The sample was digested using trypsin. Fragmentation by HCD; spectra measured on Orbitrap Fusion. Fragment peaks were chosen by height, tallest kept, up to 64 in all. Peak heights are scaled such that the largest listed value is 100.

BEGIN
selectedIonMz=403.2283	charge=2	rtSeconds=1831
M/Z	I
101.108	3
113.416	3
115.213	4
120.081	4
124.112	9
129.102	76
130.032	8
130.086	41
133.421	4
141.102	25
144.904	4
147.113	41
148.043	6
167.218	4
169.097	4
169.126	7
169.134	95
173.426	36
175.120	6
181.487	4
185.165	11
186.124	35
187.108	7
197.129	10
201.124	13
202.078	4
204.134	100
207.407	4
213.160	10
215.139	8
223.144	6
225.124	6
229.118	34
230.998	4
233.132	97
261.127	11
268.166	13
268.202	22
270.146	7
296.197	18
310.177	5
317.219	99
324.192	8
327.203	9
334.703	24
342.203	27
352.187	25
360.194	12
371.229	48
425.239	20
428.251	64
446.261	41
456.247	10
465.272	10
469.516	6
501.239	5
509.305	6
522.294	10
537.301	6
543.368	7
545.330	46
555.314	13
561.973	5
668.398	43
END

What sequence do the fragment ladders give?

The precursor ion (m/z 403.2283, charge 2+) has a neutral mass of 804.442 Da.

For the y series, read from the C-terminus and start from water plus a proton (19.018):
y1 147.113: +128.095 = K
y2 204.134: +57.021 = G
y3 317.219: +113.085 = L/I
y4 446.261: +129.042 = E
y5 545.330: +99.069 = V
From the last y ion to the intact peptide (MH+): 260.12 = tentatively L/I + M(+15.99), or P + Y, order unknown

Here is the b series, read from the N-terminus and starting from a proton (1.007):
b2 261.127: +260.120 = tentatively L/I + M(+15.99), or P + Y, order unknown
b3 360.194: +99.067 = V

From these steps alone: {260.120}VELGK. Each L may be isoleucine.

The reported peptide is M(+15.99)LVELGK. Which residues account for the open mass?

260.120 = M(+15.99)L (calculated 260.119)
The whole peptide comes to 804.442 Da, against 804.442 measured.

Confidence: high, 98%
Peak annotations: y1 147.113; y2 204.134; y3 317.219; y4 446.261; y5 545.330; b2 261.127; b3 360.194; y1-H2O 129.102; y1-NH3 130.086; y2-H2O 186.124; y2-NH3 187.108; y4-H2O 428.251; b2-CH4SO 197.129; b3-CH4SO 296.197; b4-CH4SO 425.239; a2 233.132; precursor-CH4SO++ 371.229; internal LV-CO 185.165; internal VE-CO 201.124; internal LV 213.160; internal VE 229.118; internal LVE-H2O 324.192; internal LVE 342.203; immonium K 101.108